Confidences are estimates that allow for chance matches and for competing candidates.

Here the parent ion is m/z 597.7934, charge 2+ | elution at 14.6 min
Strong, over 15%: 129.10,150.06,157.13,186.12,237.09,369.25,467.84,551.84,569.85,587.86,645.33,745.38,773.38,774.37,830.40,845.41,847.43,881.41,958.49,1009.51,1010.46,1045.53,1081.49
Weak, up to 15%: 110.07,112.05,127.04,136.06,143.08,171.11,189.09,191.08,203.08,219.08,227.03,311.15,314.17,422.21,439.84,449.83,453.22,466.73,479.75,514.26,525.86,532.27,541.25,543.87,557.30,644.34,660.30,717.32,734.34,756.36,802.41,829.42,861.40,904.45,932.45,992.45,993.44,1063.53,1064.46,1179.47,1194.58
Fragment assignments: {"y1 +M": 150.06, "y2 +S": 237.09, "y4 +GK": 422.21, "y8": 881.41, "y9 +E": 1010.46, "y10 +A": 1081.49, "y10++": 541.25, "b3 +LAE": 314.17, "b5 +SR": 557.30, "b6 +S": 644.34, "b7 +E": 773.38, "b8 +G": 830.40, "b9 +K": 958.49, "b9++": 479.75, "b10 +S": 1045.53, "y2-H2O": 219.08, "y9-H2O": 992.45, "y9-NH3": 993.44, "y10-NH3": 1064.46, "b10-H2O++": 514.26, "a2": 157.13, "a7": 745.38, "a8": 802.41, "prec": 1194.58, "int. GK": 186.12}
Proposed peptide: LAESRSEGKSM
Posterior probability: 0.99
Modifications: none
Theoretical neutral mass: 1193.5710 Da
Error: +1.0 ppm
Explained intensity: 44%
Backbone bonds with an ion: 9 of 10
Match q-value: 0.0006
Protein match: Surfeit locus protein 4 (SURF4, O15260)
Position in protein: 131-141
Observed mass: 1193.572 Da
Stretches of unproven order: S4-R5

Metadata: The sample under study is from Homo sapiens. Conditions of this sample: material: lung tumor tissue; clinical group: non-small cell lung carcinoma; extract: MHC class I immunoprecipitation (W6/32), eluted peptides. A protease was not used on the sample before the peptides were measured. Instrument for these spectra: orbitrap.